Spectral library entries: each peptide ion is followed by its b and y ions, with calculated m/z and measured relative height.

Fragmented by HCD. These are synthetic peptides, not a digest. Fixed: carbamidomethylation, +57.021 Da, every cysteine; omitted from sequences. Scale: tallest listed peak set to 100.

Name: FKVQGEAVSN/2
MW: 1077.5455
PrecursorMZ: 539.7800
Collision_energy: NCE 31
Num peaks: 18
133.061 73 y1
220.093 100 y2
276.171 19 b2
319.161 5 y3
345.184 3 b6++
375.239 10 b3
380.703 7 b7++
390.198 3 y4
430.237 2 b8++
473.753 5 b9++
503.298 10 b4
560.319 3 b5
576.262 2 y6
689.362 13 b6
704.321 1 y7
760.399 59 b7
859.467 36 b8
946.499 14 b9

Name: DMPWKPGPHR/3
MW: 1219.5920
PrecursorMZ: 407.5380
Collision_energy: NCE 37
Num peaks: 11
175.119 22 y1
205.119 1 y3++
282.156 7 y5++
312.178 2 y2
346.204 5 y6++
409.231 7 y3
439.243 1 y7++
466.252 11 y4
563.305 100 y5
691.400 16 y6
877.479 7 y7

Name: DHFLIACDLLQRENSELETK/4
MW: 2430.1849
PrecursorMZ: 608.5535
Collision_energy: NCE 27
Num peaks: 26
147.113 6 y1
248.160 14 y2
253.093 9 b2
349.187 9 b6++
400.162 17 b3
429.202 3 b7++
449.569 5 y11+++
486.716 7 b8++
490.287 8 y4
513.246 43 b4
553.278 10 y9++
578.949 12 y14+++
599.800 8 b10++
617.307 70 y10++
619.330 7 y5
626.330 46 b5
673.849 100 y11++
697.367 36 b6
706.362 6 y6
730.391 41 y12++
787.905 78 y13++
820.405 5 y7
867.920 36 y14++
903.439 18 y15++
972.424 32 b8
1085.508 9 b9

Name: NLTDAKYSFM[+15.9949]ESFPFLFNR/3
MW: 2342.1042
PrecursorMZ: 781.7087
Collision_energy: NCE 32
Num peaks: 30
175.119 7 y1
228.134 21 b2
289.162 6 y2
329.182 4 b3
397.221 17 y6++
436.230 13 y3
444.209 3 b4
470.756 2 y7++
515.246 3 b5
549.314 17 y4
594.274 1 b10++
643.341 1 b6
652.311 1 y10++
696.383 17 y5
793.436 100 y6
806.404 2 b7
893.436 2 b8
914.940 2 y14++
940.504 17 y7
950.459 3 y15++
1007.972 2 y16++
1027.536 16 y8
1040.505 2 b9
1058.496 4 y17++
1156.579 10 y9
1303.614 2 y10
1403.615 1 b12
1450.682 1 y11
1537.714 4 y12
1700.778 2 y13

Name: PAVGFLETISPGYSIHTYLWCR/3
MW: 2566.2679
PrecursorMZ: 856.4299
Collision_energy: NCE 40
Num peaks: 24
169.097 100 b2
175.119 31 y1
268.166 33 b3
325.187 24 b4
335.150 10 y2
472.255 13 b5
518.245 8 y7++
521.229 13 y3
585.340 4 b6
634.313 13 y4
714.382 6 b7
776.872 11 y12++
797.376 18 y5
815.430 3 b8
820.388 5 y13++
898.424 29 y6
1035.483 31 y7
1148.567 6 y8
1235.599 12 y9
1235.615 12 y21++
1398.662 4 y10
1455.684 6 y11
1552.737 26 y12
1639.769 11 y13